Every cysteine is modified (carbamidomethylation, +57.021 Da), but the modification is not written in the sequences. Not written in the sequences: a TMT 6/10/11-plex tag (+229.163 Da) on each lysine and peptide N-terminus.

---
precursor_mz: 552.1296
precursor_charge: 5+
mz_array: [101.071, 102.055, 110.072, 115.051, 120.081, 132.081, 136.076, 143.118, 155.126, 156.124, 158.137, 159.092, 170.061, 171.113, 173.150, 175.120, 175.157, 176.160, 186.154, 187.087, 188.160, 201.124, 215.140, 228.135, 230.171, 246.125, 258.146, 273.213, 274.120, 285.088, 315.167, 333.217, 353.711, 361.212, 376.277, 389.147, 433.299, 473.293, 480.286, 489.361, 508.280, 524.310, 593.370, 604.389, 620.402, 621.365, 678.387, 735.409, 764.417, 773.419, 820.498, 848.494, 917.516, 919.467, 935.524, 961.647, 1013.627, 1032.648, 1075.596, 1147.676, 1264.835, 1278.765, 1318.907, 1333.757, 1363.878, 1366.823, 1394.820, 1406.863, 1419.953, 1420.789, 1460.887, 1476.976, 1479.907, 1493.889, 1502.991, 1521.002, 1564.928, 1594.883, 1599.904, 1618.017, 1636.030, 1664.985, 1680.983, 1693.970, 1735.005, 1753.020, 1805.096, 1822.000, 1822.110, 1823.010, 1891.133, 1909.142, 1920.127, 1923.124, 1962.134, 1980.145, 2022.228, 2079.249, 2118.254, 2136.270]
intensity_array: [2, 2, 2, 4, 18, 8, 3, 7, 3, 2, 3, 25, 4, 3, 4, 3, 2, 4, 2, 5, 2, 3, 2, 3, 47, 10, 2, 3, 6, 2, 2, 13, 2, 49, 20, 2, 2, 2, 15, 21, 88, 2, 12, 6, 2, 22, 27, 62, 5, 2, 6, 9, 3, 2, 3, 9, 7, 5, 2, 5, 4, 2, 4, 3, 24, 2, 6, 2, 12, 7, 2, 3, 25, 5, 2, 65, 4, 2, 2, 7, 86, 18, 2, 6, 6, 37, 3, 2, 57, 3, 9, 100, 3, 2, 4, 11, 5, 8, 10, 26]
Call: MFIGGLSWDTTKKDLK
How sure: confident
Close rivals: none in contention
Mods: only the fixed ones | Calculated monoisotopic mass: 2755.6118 Da | Precursor error: -0.1 ppm | Matched intensity: 76% | Protein match: Heterogeneous nuclear ribonucleoprotein D0 (HNRNPD, Q14103) | Residues: 99-114 | Measured neutral mass: 2755.612 Da | Order taken from the database: none
Fragment matches:
- 376.277: y1
- 489.361: y2
- 604.389: y3
- 961.647: y4
- 1318.907: y5
- 1419.953: y6
- 1521.002: y7
- 1636.030: y8
- 1822.110: y9
- 1909.142: y10
- 2022.228: y11
- 2079.249: y12
- 2136.270: y13
- 361.212: b1
- 508.280: b2
- 621.365: b3
- 678.387: b4
- 735.409: b5
- 848.494: b6
- 935.524: b7
- 1502.991: y7-H2O
- 1618.017: y8-H2O
- 1805.096: y9-NH3
- 1891.133: y10-H2O
- 2118.254: y13-H2O
- 917.516: b7-H2O
- 333.217: a1
- 480.286: a2
- 593.370: a3
- 820.498: a6
- 115.051: internal-GG
- 143.118: internal-IG-CO
- 171.113: internal-IG
- 201.124: internal-LS
- 228.135: internal-IGG
- 246.125: internal-SW-CO
- 258.146: internal-GLS
- 274.120: internal-SW
- 315.167: internal-GGLS
- 389.147: internal-SWD
- 473.293: internal-KD
- 120.081: imm(F)
- 159.092: imm(W)
- 230.171: cleaved tag

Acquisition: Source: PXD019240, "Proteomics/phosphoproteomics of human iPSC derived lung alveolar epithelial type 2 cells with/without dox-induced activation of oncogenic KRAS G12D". The sample derives from Homo sapiens. Sample conditions: strain: iPSC line with NKX2-1 GFP and SFTPC tdTomato reporters; material: iPSC-derived alveolar epithelial type 2 cells; genotype: doxycycline-inducible KRAS G12D in AAVS1; extract: whole proteome; tmt mix: doxycycline vs vehicle. Digestion enzyme: trypsin. The instrument was Q Exactive HF-X. Note that fragments of known charge are reported as if singly charged.